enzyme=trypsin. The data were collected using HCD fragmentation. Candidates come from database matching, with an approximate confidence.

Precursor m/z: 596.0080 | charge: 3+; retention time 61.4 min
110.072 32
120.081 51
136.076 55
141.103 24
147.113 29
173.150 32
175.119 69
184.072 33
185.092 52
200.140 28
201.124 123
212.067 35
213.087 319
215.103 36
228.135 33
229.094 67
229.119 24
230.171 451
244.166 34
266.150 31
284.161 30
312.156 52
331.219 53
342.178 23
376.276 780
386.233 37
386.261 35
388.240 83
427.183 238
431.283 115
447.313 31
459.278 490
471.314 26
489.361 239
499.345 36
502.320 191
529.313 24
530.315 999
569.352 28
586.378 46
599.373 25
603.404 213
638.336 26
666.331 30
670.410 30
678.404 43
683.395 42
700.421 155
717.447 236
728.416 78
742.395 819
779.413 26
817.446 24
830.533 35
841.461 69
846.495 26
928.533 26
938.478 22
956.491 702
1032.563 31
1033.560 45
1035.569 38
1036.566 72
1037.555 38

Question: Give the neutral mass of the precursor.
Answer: It comes to 1785.002 Da, via (m/z − 1.00728) × 3.

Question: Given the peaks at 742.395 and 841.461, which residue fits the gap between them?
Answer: The spacing comes out at 99.066. That corresponds to valine (V), residue mass 99.068.

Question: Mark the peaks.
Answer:
ion	m/z
internal PD-CO	185.092
internal IN-CO	200.140
internal DI-CO	201.124
internal PD	213.087
internal DV	215.103
internal IN	228.135
internal NN	229.094
internal DI	229.119
tag ion	230.171
internal PDV	312.156
b1	331.219
internal INN	342.178
y1	376.276
b2	388.240
internal PDVD	427.183
a3	431.283
b3	459.278
y2	489.361
a4	502.320
b4	530.315
y3-NH3	586.378
y3	603.404
y4-NH3	700.421
y4	717.447
b6	742.395
y5	830.533
b7	841.461
y6-NH3	928.533
b8-H2O	938.478
b8	956.491

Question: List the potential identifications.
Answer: [+229.1629]-TGAAPDVDINNIK[+229.1629] (99%)